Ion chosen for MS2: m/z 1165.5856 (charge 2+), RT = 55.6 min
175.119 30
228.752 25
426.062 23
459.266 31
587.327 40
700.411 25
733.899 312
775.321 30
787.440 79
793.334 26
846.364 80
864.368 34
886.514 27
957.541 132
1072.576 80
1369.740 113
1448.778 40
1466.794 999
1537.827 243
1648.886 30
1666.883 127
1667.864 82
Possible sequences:
1. GYDGTGLEAPPSIDAVSLGAGNLR (99%)
Elemental formula: C100H160N28O36
Monoisotopic mass: 2329.1550 Da
Matched intensity: 95%
Bonds covered: 12 of 23
Protein match: Beta-lactamase (CCNA_00611, A0A0H3C672)
Position in protein: 247-270
Protein's organism: Caulobacter vibrioides
Order taken from the database: G1-L7, P11-I13, G19-A20, G21-L23
Annotation: [(175.119, "y1"), (459.266, "y4"), (587.327, "y6"), (700.411, "y7"), (787.440, "y8"), (886.514, "y9"), (957.541, "y10"), (1072.576, "y11"), (1369.740, "y14"), (1466.794, "y15"), (733.899, "y15^2"), (1537.827, "y16"), (1666.883, "y17"), (793.334, "b8"), (864.368, "b9"), (1448.778, "y15-18"), (1648.886, "y17-18"), (775.321, "b8-18"), (846.364, "b9-18")]

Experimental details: The sample under study is from Caulobacter vibrioides. Sample details: strain: NA1000 derivative; material: cells; extract: anti-FLAG co-immunoprecipitation after formaldehyde crosslinking. The proteins had been digested by trypsin. The spectra come from Q Exactive Plus, and fragmentation was by HCD.